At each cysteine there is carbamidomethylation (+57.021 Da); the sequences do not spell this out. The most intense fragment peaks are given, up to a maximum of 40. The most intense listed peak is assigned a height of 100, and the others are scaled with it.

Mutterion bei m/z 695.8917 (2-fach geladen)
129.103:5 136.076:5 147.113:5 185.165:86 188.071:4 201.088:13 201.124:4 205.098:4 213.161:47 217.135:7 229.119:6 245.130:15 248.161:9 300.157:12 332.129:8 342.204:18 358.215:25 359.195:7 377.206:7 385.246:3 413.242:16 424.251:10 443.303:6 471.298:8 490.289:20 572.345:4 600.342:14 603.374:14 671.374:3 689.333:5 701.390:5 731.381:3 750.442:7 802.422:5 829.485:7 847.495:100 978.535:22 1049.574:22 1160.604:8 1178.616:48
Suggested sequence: LVEAMPFLLETK (0.99)
Modifications: none | Elemental formula: C65H107N13O18S | Monoisotopic mass: 1389.7578 Da | Precursor mass error: +8.0 ppm | Share of listed intensity explained: 94% | Bond coverage: 10 of 11 | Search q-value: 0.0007 | Neutral mass: 1389.769 Da
Matched peaks: 129.103 = y1-H2O, 147.113 = y1, 185.165 = a2, 201.088 = internal-EA, 201.124 = internal-VE-CO, 213.161 = b2, 217.135 = internal-PF-CO, 229.119 = internal-VE, 245.130 = internal-PF, 248.161 = y2, 300.157 = internal-VEA, 332.129 = internal-EAM, 342.204 = b3, 358.215 = internal-PFL, 359.195 = y3-H2O, 377.206 = y3, 385.246 = a4, 413.242 = b4, 424.251 = y7++, 471.298 = internal-PFLL, 490.289 = y4, 600.342 = internal-PFLLE, 603.374 = y5, 701.390 = internal-PFLLET, 750.442 = y6, 829.485 = y7-H2O, 847.495 = y7, 978.535 = y8, 1049.574 = y9, 1160.604 = y10-H2O, 1178.616 = y10

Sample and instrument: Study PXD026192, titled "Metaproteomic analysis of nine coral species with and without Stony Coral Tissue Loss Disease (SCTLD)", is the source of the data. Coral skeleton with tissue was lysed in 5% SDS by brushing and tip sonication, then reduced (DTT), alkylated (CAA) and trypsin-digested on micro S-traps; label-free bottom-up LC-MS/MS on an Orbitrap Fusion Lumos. Sample conditions: organism: Colpophyllia natans; material: coral nubbin (tissue with skeleton). Enzyme used for proteolysis: trypsin. Run on Orbitrap Fusion Lumos.